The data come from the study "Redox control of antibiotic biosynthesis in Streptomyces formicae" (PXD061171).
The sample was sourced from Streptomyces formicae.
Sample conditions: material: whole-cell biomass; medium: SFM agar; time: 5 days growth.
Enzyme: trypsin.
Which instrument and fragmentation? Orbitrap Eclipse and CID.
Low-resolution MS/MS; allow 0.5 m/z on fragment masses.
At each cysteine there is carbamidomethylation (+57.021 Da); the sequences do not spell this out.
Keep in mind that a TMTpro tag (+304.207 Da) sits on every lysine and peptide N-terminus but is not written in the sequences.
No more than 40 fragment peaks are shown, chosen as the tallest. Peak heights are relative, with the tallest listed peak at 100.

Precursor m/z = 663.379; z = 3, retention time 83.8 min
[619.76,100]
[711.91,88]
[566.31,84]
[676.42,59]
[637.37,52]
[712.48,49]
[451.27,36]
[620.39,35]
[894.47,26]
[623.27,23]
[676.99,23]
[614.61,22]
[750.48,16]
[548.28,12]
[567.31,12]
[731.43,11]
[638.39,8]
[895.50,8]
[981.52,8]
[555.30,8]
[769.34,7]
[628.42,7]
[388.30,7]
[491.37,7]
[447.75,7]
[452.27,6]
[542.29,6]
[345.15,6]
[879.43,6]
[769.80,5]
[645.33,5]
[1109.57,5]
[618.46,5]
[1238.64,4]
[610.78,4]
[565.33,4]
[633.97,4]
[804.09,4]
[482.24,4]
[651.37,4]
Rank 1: LAELYSQELADK (confidence 0.99)
Mods: only the fixed ones
Chemical formula: C77[13C]14H148N16[15N]4O28
Monoisotopic mass: 1987.1123 Da
Share of listed intensity explained: 74%
Bonds covered: 9 of 11
Protein: Triosephosphate isomerase (tpiA, A0A291Q5X7)
Location: 203-214
Organism: Streptomyces formicae
Stretches of unproven order: L1-E3
Peak assignments:
mz,ion
447.75,b5²⁺
451.27,y1
452.27,y1 iso1
482.24,b6-H2O²⁺
491.37,b6²⁺
548.28,y2-H2O or y7²⁺
555.30,b7²⁺
566.31,y2
567.31,y2 iso1
610.78,b8-H2O²⁺
618.46,b3
619.76,b8²⁺
637.37,y3
638.39,y3 iso1
676.42,b9²⁺
711.91,b10²⁺
731.43,b4
750.48,y4
769.34,b11²⁺
879.43,y5
894.47,b5
895.50,b5 iso1
981.52,b6
1109.57,b7
1238.64,b8